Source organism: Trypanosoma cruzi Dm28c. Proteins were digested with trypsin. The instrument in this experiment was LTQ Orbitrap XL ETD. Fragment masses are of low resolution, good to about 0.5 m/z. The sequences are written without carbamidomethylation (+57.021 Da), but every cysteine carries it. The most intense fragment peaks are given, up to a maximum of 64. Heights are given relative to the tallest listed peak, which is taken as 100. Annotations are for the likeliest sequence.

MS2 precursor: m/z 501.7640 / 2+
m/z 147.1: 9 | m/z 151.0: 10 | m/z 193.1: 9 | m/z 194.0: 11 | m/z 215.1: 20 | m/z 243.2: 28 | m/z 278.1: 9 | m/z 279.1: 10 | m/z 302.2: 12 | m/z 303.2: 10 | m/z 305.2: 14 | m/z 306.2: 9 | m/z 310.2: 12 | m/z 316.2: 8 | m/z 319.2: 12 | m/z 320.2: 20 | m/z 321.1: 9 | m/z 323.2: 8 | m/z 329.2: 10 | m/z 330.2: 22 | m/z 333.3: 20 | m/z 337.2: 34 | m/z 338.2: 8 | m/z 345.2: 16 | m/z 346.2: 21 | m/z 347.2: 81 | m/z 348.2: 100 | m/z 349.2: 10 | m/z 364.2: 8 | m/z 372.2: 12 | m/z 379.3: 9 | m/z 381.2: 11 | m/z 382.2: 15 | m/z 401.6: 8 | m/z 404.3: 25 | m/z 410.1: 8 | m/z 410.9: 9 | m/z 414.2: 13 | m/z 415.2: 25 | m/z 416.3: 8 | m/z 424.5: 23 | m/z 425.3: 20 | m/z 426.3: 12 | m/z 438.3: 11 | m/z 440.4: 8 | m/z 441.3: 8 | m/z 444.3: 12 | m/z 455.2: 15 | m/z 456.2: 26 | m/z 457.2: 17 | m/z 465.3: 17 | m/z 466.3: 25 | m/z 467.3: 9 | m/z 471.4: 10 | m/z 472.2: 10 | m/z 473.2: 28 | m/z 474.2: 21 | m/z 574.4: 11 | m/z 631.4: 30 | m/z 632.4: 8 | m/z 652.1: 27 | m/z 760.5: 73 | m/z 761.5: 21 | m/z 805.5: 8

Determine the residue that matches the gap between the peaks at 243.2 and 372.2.
The peaks are 129.0 apart, matching glutamate (E) with residue mass 129.0.

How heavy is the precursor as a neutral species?
Neutral mass = 2 × (m/z − 1.00728) = 1001.513 Da.

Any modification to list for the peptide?
No, there is none to report.

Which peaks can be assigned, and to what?
333.3 (y3+), 404.3 (y4+), 574.4 (y6+), 631.4 (y7+), 760.5 (y8+), 243.2 (b2+), 372.2 (b3+), 632.4 (y7+ isotope), 761.5 (y8+ isotope)

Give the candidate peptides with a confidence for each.
LEEGGIAGTR (confidence 99%)

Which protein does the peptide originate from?
Peptidyl-prolyl cis-trans isomerase (C3747_233g9, A0A2V2VSJ8), residues 96 to 105 (not unique: other genes encoding it, 5).

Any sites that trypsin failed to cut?
There are none.